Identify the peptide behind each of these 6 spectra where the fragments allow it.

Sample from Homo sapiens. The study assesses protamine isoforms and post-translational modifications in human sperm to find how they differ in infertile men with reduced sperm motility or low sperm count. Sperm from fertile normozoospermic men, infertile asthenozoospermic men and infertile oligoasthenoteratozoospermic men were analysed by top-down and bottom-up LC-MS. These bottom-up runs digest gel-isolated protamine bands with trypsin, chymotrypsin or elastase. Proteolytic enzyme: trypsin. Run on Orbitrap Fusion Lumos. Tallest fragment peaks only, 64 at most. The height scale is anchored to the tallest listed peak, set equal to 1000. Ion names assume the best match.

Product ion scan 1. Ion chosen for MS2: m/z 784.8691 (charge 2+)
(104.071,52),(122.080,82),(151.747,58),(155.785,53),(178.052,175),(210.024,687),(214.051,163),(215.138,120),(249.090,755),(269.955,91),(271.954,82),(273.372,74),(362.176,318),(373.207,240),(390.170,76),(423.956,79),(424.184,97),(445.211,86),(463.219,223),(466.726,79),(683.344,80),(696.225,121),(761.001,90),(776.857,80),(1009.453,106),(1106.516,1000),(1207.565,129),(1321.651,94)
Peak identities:
mz,ion
215.138,internal-LT
249.090,b2
362.176,b3
373.207,y3
424.184,internal-PGPGD
445.211,b4-H2O
463.219,b4
683.344,y5
1009.453,y9
1106.516,y10
1207.565,y11
Candidate sequences:
1) TM(+15.99)LTPGPGDYFPEK, 90%
Calculated monoisotopic mass: 1567.7228 Da | Error: +0.5 ppm | Intensity explained: 60% | Bonds covered: 6 of 13 | Source protein: Ciliary microtubule associated protein 1A (CIMAP1A, Q96PU9)

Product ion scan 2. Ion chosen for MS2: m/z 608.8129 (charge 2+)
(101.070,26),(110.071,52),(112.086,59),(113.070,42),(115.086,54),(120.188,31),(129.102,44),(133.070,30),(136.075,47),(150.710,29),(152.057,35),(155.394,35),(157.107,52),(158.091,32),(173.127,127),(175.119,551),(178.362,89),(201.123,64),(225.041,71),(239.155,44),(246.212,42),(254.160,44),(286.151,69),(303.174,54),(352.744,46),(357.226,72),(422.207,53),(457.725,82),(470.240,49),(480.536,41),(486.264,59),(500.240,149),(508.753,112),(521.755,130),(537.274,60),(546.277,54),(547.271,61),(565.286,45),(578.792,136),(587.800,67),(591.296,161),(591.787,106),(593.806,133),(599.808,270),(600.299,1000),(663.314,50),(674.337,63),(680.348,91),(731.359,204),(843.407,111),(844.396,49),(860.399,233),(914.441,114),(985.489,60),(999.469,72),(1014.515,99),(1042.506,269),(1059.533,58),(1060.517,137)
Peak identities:
mz,ion
101.070,Imm-Q
110.071,Imm-H
112.086,Imm-R-NH3
136.075,Imm-Y
157.107,y1-H2O
158.091,y1-NH3
173.127,a2
175.119,y1
201.123,b2
286.151,y2-NH3
303.174,y2
357.226,b3
422.207,b7++
457.725,b8++
486.264,b4
500.240,y8-NH3++
508.753,y8++
521.755,b9++
537.274,y4
565.286,y9++
599.808,p-H2O++
600.299,p-NH3++
663.314,b6-NH3
674.337,y5
680.348,b6
731.359,y6
843.407,b7
860.399,y7
914.441,b8
999.469,y8-NH3
1042.506,b9
Candidate sequences:
1) SLREGHYAQR, 99%
Calculated monoisotopic mass: 1215.6109 Da | Error: +0.3 ppm | Intensity explained: 70% | Bonds covered: 9 of 9

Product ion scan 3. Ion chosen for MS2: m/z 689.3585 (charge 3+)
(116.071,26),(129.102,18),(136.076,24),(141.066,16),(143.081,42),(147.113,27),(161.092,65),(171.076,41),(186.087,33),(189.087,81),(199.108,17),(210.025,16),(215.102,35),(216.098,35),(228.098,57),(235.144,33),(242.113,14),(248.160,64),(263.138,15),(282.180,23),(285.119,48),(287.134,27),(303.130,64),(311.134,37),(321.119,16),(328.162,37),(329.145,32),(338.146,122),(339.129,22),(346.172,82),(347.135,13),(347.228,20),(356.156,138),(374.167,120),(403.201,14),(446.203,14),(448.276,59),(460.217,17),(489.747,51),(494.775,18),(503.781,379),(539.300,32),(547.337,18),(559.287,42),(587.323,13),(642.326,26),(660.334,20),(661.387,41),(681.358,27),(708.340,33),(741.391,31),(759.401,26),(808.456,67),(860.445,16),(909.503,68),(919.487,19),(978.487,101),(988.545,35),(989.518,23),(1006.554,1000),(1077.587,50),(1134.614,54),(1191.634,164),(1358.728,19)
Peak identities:
mz,ion
129.102,y1-H2O
136.076,Imm-Y
147.113,y1
235.144,a2
263.138,b2
489.747,y8++
708.340,b6
741.391,b7-CH4SO
978.487,y8
989.518,b9
1358.728,y12
Candidate sequences:
1) YVAM(+15.99)QVPIAVPADEKYQK, 90%
Calculated monoisotopic mass: 2065.0554 Da | Error: -0.8 ppm | Intensity explained: 10% | Bonds covered: 5 of 17 | Source protein: Isoform 3 of Calcium-binding tyrosine phosphorylation-regulated protein (CABYR, O75952-3)

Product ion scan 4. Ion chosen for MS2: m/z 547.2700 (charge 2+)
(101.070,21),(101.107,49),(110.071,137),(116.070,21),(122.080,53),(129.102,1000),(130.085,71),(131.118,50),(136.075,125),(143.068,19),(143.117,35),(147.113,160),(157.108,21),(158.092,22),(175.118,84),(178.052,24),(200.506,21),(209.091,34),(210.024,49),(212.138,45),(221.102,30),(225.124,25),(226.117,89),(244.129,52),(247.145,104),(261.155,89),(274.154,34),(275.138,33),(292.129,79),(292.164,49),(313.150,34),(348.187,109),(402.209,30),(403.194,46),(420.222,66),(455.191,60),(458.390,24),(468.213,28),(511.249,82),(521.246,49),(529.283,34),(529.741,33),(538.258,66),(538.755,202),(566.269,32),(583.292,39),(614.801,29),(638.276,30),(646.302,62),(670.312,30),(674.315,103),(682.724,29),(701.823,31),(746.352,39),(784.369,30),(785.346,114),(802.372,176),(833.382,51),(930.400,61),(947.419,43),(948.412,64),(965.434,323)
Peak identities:
mz,ion
101.070,Imm-Q
101.107,a1
129.102,y1-H2O
130.085,y1-NH3
136.075,Imm-Y
147.113,y1
244.129,y2-NH3
261.155,y2
274.154,b2-H2O
275.138,b2-NH3
292.129,internal-YQ
292.164,b2
348.187,y3
402.209,b3-H2O
403.194,b3-NH3
420.222,b3
455.191,internal-YQY
511.249,y4
538.258,p-H2O++
538.755,p-NH3++
583.292,b4
674.315,y5
746.352,b5
784.369,y6-H2O
785.346,y6-NH3
802.372,y6
833.382,b6
930.400,b7-NH3
947.419,b7
948.412,y7-NH3
965.434,y7
Candidate sequences:
1) KYQYYSNK, 99%
Calculated monoisotopic mass: 1092.5240 Da | Error: +1.3 ppm | Intensity explained: 73% | Bonds covered: 7 of 7 | Source protein: Phospholipase A2, membrane associated (PLA2G2A, P14555)

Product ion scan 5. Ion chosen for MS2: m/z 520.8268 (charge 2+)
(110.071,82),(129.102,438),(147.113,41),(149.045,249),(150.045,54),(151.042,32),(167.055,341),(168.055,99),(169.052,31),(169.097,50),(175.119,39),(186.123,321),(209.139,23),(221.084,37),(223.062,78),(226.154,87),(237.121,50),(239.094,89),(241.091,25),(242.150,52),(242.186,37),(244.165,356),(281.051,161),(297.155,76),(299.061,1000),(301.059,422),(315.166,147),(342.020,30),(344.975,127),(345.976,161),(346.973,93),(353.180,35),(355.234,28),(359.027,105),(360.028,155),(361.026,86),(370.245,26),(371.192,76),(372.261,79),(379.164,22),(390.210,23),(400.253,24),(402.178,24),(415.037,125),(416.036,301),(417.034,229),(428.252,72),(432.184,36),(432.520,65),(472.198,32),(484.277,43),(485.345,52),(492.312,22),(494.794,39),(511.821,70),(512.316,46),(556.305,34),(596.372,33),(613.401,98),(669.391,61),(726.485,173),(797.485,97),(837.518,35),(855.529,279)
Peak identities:
mz,ion
129.102,y1-H2O
147.113,y1
169.097,b2-NH3
186.123,b2
226.154,y2-H2O
244.165,y2
297.155,b3-H2O
315.166,b3
353.180,internal-EIQ-H2O
355.234,y3-NH3
370.245,internal-QLK
371.192,internal-EIQ
372.261,y3
400.253,a4
428.252,b4
484.277,internal-EIQL
485.345,y4
492.312,y8++
511.821,p-H2O++
512.316,p-NH3++
556.305,b5
596.372,y5-NH3
613.401,y5
669.391,b6
726.485,y6
797.485,b7
837.518,y7-H2O
855.529,y7
Candidate sequences:
1) GKEIQLKPK, 99%
Calculated monoisotopic mass: 1039.6390 Da | Error: +0.1 ppm | Intensity explained: 39% | Bonds covered: 8 of 8 | Source protein: High mobility group protein B4 (HMGB4, Q8WW32)

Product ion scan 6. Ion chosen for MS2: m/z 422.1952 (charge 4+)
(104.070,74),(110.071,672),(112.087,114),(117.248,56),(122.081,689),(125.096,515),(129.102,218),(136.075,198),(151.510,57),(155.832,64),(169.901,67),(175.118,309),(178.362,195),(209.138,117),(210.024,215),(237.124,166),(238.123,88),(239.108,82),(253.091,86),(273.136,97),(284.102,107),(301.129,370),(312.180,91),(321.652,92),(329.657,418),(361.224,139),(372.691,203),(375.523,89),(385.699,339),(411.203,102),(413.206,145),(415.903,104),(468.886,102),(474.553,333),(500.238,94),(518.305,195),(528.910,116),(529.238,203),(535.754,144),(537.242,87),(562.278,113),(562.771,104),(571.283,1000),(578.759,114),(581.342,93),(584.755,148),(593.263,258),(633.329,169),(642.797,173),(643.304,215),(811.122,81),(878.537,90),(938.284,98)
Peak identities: no ion series assigned
Candidate sequences: no peptide assigned